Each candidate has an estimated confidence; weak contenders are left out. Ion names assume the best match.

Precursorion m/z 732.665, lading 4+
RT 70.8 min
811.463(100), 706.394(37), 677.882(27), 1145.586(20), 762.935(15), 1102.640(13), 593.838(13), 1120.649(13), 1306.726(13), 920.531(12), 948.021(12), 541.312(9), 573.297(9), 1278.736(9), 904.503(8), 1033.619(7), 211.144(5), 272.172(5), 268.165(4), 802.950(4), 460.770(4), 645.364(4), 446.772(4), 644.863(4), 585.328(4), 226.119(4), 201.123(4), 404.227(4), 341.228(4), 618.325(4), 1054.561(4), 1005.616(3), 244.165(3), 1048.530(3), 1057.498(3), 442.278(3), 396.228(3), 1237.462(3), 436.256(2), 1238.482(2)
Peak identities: {"y10(2+)": 593.838, "y10(3+)": 396.228, "y12(2+)": 677.882, "y13(2+)": 706.394, "y14(2+)": 762.935, "y15(2+)": 811.463, "y15(3+)": 541.312, "y16(2+)": 904.503, "y17(2+)": 948.021, "b3": 341.228, "b9(2+)": 404.227, "b10": 920.531, "b10(2+)": 460.770, "b11": 1033.619, "b12": 1120.649, "b13": 1306.726, "y10-17(2+)": 585.328, "y15-17(2+)": 802.950, "b12-18": 1102.640, "b13-18(2+)": 644.863, "a11": 1005.616, "a13": 1278.736, "int. LS": 201.123, "int. PL": 211.144, "int. PQ": 226.119, "int. GPL": 268.165, "int. PPQL": 436.256, "b13-18(2+) iso1": 645.364}
Assignment: AIRPGTGGPLLSWPLGPAPPPRPPQLER (highly likely)
Mods: none; Formula: C135H215N39O34; Calculated monoisotopic mass: 2926.6294 Da; Bonds covered: 10 of 27; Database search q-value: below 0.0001; Observed mass: 2926.631 Da

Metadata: Organism(s): Mus musculus. Peptides were generated by digestion with trypsin. Instrument: Q Exactive HF-X, HCD.